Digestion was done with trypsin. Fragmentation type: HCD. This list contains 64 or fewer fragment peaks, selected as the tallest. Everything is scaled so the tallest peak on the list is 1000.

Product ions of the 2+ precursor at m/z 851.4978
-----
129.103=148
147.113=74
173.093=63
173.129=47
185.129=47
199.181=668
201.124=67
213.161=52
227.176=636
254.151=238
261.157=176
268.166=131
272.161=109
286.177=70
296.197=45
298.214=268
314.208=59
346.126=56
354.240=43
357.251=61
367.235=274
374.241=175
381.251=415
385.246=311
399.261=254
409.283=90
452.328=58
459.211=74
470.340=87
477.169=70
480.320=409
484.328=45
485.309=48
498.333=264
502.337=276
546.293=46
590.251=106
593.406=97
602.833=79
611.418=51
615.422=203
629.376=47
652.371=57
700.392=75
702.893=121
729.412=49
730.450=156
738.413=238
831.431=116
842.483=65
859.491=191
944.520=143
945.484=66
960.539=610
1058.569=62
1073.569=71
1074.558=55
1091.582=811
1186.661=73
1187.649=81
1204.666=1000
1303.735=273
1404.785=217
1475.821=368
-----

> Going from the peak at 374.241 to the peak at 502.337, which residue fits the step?
Observed difference: 128.096. Matching residue: lysine (K). Residue mass: 128.095.

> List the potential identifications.
IIATVLMTEDIKLNK (prob. 99%)

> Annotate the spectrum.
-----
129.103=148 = y1-H2O
147.113=74 = y1
173.093=63 = internal AT
173.129=47 = internal TV-CO
185.129=47 = internal IA
199.181=668 = a2
201.124=67 = internal TV
213.161=52 = internal VL
227.176=636 = b2
254.151=238 = internal ATV-H2O
261.157=176 = y2
268.166=131 = internal IAT-H2O
272.161=109 = internal ATV
286.177=70 = internal IAT
296.197=45 = internal TVL-H2O
298.214=268 = b3
314.208=59 = internal TVL
346.126=56 = internal TED
354.240=43 = ?
357.251=61 = ?
367.235=274 = ?
374.241=175 = y3
381.251=415 = b4-H2O
385.246=311 = internal IATV
399.261=254 = b4
409.283=90 = ?
452.328=58 = ?
459.211=74 = internal TEDI
470.340=87 = ?
477.169=70 = internal MTED
480.320=409 = b5-H2O
484.328=45 = y4-H2O
485.309=48 = y4-NH3
498.333=264 = b5
502.337=276 = y4
546.293=46 = y9 2+
590.251=106 = ?
593.406=97 = b6-H2O
602.833=79 = y10 2+
611.418=51 = b6
615.422=203 = y5
629.376=47 = ?
652.371=57 = y11 2+
700.392=75 = ?
702.893=121 = y12 2+
729.412=49 = y13-H2O 2+
730.450=156 = y6
738.413=238 = y13 2+
831.431=116 = ?
842.483=65 = ?
859.491=191 = y7
944.520=143 = ?
945.484=66 = ?
960.539=610 = y8
1058.569=62 = ?
1073.569=71 = y9-H2O
1074.558=55 = y9-NH3
1091.582=811 = y9
1186.661=73 = y10-H2O
1187.649=81 = y10-NH3
1204.666=1000 = y10
1303.735=273 = y11
1404.785=217 = y12
1475.821=368 = y13
-----

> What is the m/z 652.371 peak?
That's y11 2+ at m/z 652.371, in other words the last 11 residues (VLMTEDIKLNK), charge 2+.

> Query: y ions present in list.
y1, y2, y3, y4, y5, y6, y7, y8, y9, y10, y11, y12 and y13.

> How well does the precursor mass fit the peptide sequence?
With a calculated m/z of 851.4946, the error comes to +3.8 ppm.